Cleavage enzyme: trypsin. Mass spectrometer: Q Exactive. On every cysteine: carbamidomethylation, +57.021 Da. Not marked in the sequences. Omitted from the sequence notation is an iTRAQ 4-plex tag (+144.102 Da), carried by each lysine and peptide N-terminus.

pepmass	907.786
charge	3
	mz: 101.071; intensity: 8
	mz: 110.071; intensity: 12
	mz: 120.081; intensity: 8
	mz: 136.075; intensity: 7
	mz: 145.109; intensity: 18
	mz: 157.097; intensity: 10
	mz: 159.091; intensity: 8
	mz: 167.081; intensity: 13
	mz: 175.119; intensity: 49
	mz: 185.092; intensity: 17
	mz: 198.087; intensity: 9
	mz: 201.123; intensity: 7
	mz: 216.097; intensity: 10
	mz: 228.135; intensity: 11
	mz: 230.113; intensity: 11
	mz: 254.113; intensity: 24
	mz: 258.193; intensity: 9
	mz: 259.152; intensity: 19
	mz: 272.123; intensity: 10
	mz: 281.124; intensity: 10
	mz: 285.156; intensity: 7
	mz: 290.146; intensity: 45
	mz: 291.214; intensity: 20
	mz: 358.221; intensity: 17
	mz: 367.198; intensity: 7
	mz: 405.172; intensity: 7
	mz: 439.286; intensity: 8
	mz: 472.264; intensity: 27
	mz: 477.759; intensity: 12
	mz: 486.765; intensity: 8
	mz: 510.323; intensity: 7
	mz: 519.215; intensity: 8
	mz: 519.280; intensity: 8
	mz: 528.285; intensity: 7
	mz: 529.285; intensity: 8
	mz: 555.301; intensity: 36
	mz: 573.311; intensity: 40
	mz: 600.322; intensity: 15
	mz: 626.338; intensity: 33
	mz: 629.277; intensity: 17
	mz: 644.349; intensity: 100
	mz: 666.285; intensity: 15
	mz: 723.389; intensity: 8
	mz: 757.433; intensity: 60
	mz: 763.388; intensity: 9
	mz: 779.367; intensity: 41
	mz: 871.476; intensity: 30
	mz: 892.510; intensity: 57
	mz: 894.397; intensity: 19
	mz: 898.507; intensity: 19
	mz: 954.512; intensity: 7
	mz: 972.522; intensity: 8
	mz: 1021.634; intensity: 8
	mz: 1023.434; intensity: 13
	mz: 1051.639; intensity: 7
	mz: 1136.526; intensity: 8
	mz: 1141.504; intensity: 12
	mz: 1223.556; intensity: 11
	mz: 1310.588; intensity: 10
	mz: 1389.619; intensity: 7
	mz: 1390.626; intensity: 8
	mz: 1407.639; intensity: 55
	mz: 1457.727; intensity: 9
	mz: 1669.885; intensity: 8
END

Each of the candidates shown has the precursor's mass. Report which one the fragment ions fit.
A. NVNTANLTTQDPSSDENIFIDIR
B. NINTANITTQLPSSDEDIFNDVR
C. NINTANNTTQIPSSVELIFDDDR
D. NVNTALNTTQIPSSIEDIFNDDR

D, which is NVNTALNTTQIPSSIEDIFNDDR. b and y ions matched: 8 for A, 2 for B, 4 for C and 20 for D.

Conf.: 0.99
Interpreted peaks:
ion	m/z
y1	175.119
y2	290.146
y3	405.172
y4	519.215
y5	666.285
y6	779.367
y7	894.397
y8	1023.434
y9	1136.526
y10	1223.556
y11	1310.588
y12	1407.639
b1	259.152
b2	358.221
b3	472.264
b4	573.311
b5	644.349
b6	757.433
b7	871.476
b8	972.522
y12-H2O	1389.619
b4-H2O	555.301
b5-H2O	626.338
b8-H2O	954.512
int(PS-CO)	157.097
int(PS-H2O)	167.081
int(PS)	185.092
int(NT-H2O)	198.087
int(SI)	201.123
int(NT)	216.097
int(LN)	228.135
int(TQ)	230.113
int(PSS-H2O)	254.113
int(PSS)	272.123
int(PSSIED)	629.277
Q immonium	101.071
F immonium	120.081
tag ion	145.109
y12-H2O isotope	1390.626